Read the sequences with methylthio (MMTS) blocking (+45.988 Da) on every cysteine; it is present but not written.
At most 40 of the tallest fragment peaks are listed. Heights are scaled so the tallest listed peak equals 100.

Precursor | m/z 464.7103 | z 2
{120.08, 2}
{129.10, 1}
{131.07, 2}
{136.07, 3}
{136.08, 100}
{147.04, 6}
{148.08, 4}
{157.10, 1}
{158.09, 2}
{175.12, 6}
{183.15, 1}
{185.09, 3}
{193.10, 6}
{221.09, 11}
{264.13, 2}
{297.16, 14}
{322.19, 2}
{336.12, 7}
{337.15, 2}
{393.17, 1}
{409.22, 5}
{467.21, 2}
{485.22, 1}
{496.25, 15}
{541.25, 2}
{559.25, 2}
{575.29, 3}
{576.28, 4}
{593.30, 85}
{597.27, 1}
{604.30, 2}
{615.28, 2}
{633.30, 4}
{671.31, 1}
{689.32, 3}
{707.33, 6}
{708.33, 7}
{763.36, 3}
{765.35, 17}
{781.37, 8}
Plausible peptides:
#1 YGDPSSFR - almost certain, 99%
Mods: none
Monoisotopic mass: 927.4086 Da
Mass error: -2.8 ppm
Matched intensity: 83%
Cleavages seen: 7 of 7
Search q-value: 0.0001
Precursor neutral mass: 927.406 Da
Order not fixed by the main ion series: none
Interpreted peaks: 175.12 [y1], 322.19 [y2], 409.22 [y3], 496.25 [y4], 593.30 [y5], 297.16 [y5^2+], 708.33 [y6], 765.35 [y7], 221.09 [b2], 336.12 [b3], 158.09 [y1-NH3], 575.29 [y5-H2O], 576.28 [y5-NH3], 193.10 [a2], 157.10 [int PS-CO], 185.09 [int PS], 120.08 [Imm-F], 136.08 [Imm-Y]

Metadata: The biological material was derived from Marchantia polymorpha. enzyme=trypsin. Mass spectrometer: Orbitrap Exploris 480. Fragmentation method: HCD.